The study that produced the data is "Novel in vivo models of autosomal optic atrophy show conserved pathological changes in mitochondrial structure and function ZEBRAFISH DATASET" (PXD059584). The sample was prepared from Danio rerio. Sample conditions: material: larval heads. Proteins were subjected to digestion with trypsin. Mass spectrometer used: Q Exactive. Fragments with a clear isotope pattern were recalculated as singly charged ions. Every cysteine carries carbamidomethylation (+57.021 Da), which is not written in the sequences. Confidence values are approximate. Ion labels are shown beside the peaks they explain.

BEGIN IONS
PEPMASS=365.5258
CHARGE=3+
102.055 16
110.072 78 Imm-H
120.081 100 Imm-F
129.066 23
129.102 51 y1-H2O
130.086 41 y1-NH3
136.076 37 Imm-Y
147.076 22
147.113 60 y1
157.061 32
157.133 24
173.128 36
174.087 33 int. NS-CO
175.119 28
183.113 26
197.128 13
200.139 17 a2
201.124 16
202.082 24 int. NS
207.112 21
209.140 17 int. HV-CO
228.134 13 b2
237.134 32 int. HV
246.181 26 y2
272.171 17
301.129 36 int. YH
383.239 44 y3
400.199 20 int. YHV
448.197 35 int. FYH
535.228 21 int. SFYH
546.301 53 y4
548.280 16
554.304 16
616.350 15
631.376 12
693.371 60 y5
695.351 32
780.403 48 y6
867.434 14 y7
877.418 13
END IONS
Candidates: {"INSSFYHVK": 0.99}
Modifications: none; Chemical formula: C51H75N13O14; Calculated mass: 1093.5556 Da; Precursor error: -0.1 ppm; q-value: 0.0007; From protein: Eukaryotic translation initiation factor 3 subunit B (eif3ba, X1WET9); Position in protein: 455-463; Precursor neutral mass: 1093.556 Da; Residues whose order the peaks leave open: I1-N2